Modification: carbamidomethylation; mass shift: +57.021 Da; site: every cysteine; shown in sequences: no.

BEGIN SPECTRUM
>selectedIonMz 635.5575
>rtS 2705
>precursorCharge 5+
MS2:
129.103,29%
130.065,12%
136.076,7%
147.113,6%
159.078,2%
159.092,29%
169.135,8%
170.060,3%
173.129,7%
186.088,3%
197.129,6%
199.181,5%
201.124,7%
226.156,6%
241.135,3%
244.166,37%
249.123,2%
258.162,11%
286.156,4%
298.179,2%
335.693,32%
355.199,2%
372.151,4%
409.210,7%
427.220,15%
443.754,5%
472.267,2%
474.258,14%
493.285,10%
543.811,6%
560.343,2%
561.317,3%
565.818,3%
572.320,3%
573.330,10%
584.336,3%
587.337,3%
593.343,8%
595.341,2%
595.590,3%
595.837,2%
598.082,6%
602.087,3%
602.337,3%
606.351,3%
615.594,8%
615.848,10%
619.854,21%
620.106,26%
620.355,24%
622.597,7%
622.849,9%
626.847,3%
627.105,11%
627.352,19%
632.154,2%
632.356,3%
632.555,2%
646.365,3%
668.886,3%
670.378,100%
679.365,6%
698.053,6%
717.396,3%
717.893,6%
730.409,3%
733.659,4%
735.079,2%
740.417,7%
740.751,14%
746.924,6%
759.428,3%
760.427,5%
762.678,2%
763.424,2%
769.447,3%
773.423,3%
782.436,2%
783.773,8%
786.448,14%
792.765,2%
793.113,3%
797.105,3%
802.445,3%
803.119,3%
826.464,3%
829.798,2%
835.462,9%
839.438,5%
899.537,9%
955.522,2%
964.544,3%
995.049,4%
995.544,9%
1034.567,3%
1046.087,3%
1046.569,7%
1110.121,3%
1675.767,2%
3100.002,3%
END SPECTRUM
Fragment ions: {"147.113": "y1", "244.166": "y2", "474.258": "y4", "573.330": "y5", "670.378": "y6", "335.693": "y6²⁺", "769.447": "y7", "955.522": "y8", "606.351": "y15³⁺", "995.049": "y17²⁺", "730.409": "y19³⁺", "763.424": "y20³⁺", "572.320": "b4", "443.754": "b6²⁺", "493.285": "b7²⁺", "543.811": "b8²⁺", "593.343": "b9²⁺", "679.365": "b11²⁺", "964.544": "b16²⁺", "1046.087": "b17²⁺", "1110.121": "b18²⁺", "740.417": "b18³⁺", "802.445": "b19³⁺", "835.462": "b20³⁺", "129.103": "y1-H2O", "226.156": "y2-H2O", "355.199": "y3-H2O", "584.336": "b9-H2O²⁺", "632.154": "p-NH3⁵⁺", "169.135": "int(VP-CO)", "173.129": "int(VT-CO)", "197.129": "int(VP)", "201.124": "int(VT)", "258.162": "int(WV-CO)", "286.156": "int(WV)", "298.179": "int(PVT)", "427.220": "int(PVTE)", "136.076": "imm Y", "159.092": "imm W", "632.356": "p-NH3⁵⁺ iso1", "632.555": "p-NH3⁵⁺ iso2", "740.751": "b18³⁺ iso1"}
Match: KWEKKWVTVGDTSLRIYKWVPVTEPK
Confidence: firm, 99%
Monoisotopic mass: 3172.7437 Da; Precursor error: +2.3 ppm; Cleavages seen: 15 of 25; Order taken from the database: K1-K4, K5-W6, G10-D11, T12-I16, T23-E24

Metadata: Organism of origin: Homo sapiens. Proteolysis: trypsin. Ion dissociation was performed by HCD.